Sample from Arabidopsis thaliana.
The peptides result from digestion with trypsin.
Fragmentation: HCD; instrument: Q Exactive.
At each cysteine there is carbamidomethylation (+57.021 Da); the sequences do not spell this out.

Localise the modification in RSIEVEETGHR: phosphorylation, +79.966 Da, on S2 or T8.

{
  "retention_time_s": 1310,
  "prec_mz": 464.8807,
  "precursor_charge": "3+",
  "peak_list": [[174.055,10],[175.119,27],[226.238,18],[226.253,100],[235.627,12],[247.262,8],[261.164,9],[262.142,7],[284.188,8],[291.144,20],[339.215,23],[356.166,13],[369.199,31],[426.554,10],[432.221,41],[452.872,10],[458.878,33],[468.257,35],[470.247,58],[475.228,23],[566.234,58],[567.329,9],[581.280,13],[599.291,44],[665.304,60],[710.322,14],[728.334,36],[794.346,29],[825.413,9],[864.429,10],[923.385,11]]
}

The site that agrees with y4 at 470.247, b4 at 566.234 and b5 at 665.304 is S2 and not T8. Assigned site S2: RS[+79.9663]IEVEETGHR.

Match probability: 0.99
Peak assignments: 175.119 -> y1; 369.199 -> y3; 470.247 -> y4; 235.627 -> y4(2+); 599.291 -> y5; 728.334 -> y6; 566.234 -> b4; 665.304 -> b5; 794.346 -> b6; 923.385 -> b7; 581.280 -> y5-H2O; 291.144 -> y5-H2O(2+); 710.322 -> y6-H2O; 339.215 -> b3-H3PO4; 468.257 -> b4-H3PO4; 567.329 -> b5-H3PO4; 825.413 -> b7-H3PO4; 432.221 -> precursor-H3PO4(3+); 458.878 -> precursor-H2O(3+)